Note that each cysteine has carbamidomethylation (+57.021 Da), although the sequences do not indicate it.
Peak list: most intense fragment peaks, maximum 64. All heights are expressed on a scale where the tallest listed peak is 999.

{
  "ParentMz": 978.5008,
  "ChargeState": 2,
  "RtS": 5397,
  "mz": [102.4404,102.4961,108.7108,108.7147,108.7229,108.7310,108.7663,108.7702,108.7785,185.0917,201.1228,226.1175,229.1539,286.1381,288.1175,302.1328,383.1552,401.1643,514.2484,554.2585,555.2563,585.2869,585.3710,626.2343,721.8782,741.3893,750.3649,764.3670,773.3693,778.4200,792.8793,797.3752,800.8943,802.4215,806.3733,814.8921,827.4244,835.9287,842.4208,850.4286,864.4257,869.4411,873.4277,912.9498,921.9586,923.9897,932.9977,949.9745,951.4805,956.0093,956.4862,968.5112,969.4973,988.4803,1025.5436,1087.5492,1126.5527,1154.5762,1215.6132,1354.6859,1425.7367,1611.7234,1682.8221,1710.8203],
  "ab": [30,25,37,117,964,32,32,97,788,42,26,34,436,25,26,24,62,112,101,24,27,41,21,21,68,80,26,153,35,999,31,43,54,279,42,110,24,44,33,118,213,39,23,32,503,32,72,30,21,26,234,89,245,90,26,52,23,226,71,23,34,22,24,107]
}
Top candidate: [Acetyl]-AATDIARQVGEGCRTVPL
Confidence: 99%
Modifications: acetylation on the N-terminus; Elemental formula: C81H138N26O28S; Calculated monoisotopic mass: 1954.9895 Da; Explained intensity: 52%; Backbone bonds with an ion: 15 of 17; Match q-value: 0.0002; From protein: Septin-6 (SEPTIN6, Q14141); Protein positions: 2-19; Organism: Homo sapiens; Precursor neutral mass: 1954.987 Da
Peaks accounted for:
- 185.0917: b2
- 201.1228: TV internal
- 229.1539: y2
- 286.1381: b3
- 288.1175: ATD internal
- 383.1552: b4-H2O
- 401.1643: b4
- 514.2484: b5
- 585.2869: b6
- 585.3710: y5
- 721.8782: y13 2+
- 741.3893: b7
- 764.3670: b14 2+
- 778.4200: y14 2+
- 802.4215: y7
- 806.3733: b15-NH3 2+
- 814.8921: b15 2+
- 827.4244: y15-NH3 2+
- 835.9287: y15 2+
- 864.4257: b16 2+
- 869.4411: b8
- 912.9498: b17 2+
- 951.4805: b9-NH3
- 968.5112: b9
- 969.4973: parent-H2O 2+
- 988.4803: y9
- 1025.5436: b10
- 1087.5492: y10
- 1154.5762: b11
- 1215.6132: y11
- 1354.6859: y12-NH3
- 1425.7367: y13-NH3
- 1710.8203: b16-NH3

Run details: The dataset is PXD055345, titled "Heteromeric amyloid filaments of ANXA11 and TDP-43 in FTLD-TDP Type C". The biological material was derived from Homo sapiens. Sample details: material: prefrontal cortex, sarkosyl-insoluble filament extract; clinical group: FTLD-TDP type C; extract: sarkosyl-insoluble, chymotrypsin digest; fraction: 4. Proteolysis: chymotrypsin. Tandem mass spectra were obtained on Q Exactive Plus by means of HCD fragmentation.